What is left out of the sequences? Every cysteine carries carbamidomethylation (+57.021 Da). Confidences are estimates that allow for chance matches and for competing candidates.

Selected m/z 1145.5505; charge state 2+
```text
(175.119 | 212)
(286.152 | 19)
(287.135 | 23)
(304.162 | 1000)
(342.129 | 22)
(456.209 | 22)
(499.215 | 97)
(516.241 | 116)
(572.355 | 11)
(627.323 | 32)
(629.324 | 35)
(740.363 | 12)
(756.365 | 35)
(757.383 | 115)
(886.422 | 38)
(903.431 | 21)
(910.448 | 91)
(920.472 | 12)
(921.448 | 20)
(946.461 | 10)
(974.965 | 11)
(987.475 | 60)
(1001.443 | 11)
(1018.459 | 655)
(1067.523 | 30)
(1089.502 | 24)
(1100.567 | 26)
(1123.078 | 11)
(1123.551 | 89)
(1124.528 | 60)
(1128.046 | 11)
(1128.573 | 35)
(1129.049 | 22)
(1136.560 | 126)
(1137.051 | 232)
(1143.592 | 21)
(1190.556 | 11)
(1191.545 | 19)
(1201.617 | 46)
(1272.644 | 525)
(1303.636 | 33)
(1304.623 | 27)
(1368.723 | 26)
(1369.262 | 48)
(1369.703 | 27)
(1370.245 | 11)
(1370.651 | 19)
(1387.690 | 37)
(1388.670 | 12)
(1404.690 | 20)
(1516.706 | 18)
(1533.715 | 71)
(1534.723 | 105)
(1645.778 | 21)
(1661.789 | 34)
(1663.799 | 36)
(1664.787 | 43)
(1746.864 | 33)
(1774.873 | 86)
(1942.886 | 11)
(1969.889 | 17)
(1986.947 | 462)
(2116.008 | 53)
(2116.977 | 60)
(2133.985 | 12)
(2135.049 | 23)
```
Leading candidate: VGGQEREFDATITEQLPDER (secure)
Elemental formula: C96H152N28O37; Monoisotopic mass: 2289.0873 Da; Share of listed intensity explained: 89%; Bond coverage: 16 of 19; Precursor neutral mass: 2289.086 Da; Order taken from the database: V1-G2, G3-Q4, P17-D18
What each peak is: y1 at 175.119 | y2-H2O at 286.152 | y2-NH3 at 287.135 | y2 at 304.162 | int. PDE at 342.129 | y4-NH3 at 499.215 | y4 at 516.241 | b6 at 627.323 | y5 at 629.324 | y6-NH3 at 740.363 | b7 at 756.365 | y6 at 757.383 | y7 at 886.422 | b8 at 903.431 | y15²⁺ at 910.448 | y16²⁺ at 974.965 | y8 at 987.475 | b9-NH3 at 1001.443 | b9 at 1018.459 | y18²⁺ at 1067.523 | b10 at 1089.502 | y9 at 1100.567 | prec-H2O²⁺ at 1136.560 | prec-NH3²⁺ at 1137.051 | b11 at 1190.556 | y10 at 1201.617 | y11 at 1272.644 | b12 at 1303.636 | y12-NH3 at 1370.651 | y12 at 1387.690 | b13 at 1404.690 | b14-NH3 at 1516.706 | b14 at 1533.715 | y13 at 1534.723 | y14-H2O at 1645.778 | b15 at 1661.789 | y14 at 1663.799 | a16 at 1746.864 | b16 at 1774.873 | b18-NH3 at 1969.889 | b18 at 1986.947 | b19 at 2116.008 | y18-NH3 at 2116.977 | y18 at 2133.985

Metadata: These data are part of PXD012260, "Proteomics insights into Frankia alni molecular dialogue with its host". Sample origin: Frankia alni ACN14a. Conditions of this sample: strain: ACN14a. Enzymatic digestion was performed using trypsin. The mass spectrometer used for acquisition was Q Exactive.